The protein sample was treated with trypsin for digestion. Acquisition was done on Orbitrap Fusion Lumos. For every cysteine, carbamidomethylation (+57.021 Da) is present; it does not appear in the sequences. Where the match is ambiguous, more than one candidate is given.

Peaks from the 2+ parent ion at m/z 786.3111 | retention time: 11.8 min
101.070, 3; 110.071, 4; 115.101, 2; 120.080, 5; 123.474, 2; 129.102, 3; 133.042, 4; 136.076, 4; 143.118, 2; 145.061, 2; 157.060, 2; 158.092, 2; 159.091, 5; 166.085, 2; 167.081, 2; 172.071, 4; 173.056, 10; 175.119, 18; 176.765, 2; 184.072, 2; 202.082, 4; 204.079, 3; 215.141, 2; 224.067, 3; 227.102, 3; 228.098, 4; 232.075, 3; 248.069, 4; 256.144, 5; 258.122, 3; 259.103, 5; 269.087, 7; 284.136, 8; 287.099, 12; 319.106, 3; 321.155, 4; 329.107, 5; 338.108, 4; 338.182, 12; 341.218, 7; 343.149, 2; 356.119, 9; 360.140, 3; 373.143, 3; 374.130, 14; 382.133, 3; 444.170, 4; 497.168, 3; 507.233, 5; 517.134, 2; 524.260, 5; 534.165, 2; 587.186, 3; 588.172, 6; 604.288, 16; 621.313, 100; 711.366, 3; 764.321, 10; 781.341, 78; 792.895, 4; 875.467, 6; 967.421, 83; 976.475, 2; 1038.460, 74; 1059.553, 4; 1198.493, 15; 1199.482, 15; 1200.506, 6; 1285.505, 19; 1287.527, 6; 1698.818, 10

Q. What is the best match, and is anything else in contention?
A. DGNSCAWCPWYR 0.99

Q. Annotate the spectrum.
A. 133.04: immonium C(cam), 136.08: immonium Y, 145.06: a2, 158.09: y1-NH3, 159.09: immonium W, 172.07: internal GN, 173.06: b2, 175.12: y1, 184.07: internal NS-H2O, 202.08: internal NS, 204.08: internal CA-CO, 232.08: internal CA, 248.07: internal SC, 256.14: internal PW-CO, 258.12: internal AW, 259.10: a3, 269.09: b3-H2O, 284.14: internal PW, 287.10: b3, 319.11: internal SCA, 321.16: y2-NH3, 338.18: y2, 356.12: b4-H2O, 374.13: b4, 444.17: internal WCP, 507.23: y3-NH3, 517.13: b5-NH3, 524.26: y3, 534.17: b5, 587.19: b6-H2O, 588.17: b6-NH3, 604.29: y4-NH3, 621.31: y4, 764.32: y5-NH3, 781.34: y5, 967.42: y6, 1038.46: y7, 1198.49: y8

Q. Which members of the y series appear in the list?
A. y1, y2, y3, y4, y5, y6, y7 and y8.

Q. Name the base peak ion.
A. The ion at m/z 621.313 is y4, corresponding to the last 4 residues (PWYR), charge 1+.

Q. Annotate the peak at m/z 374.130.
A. m/z 374.130 is b4: the first 4 residues (DGNS), charge 1+.

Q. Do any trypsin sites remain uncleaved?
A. Zero missed sites.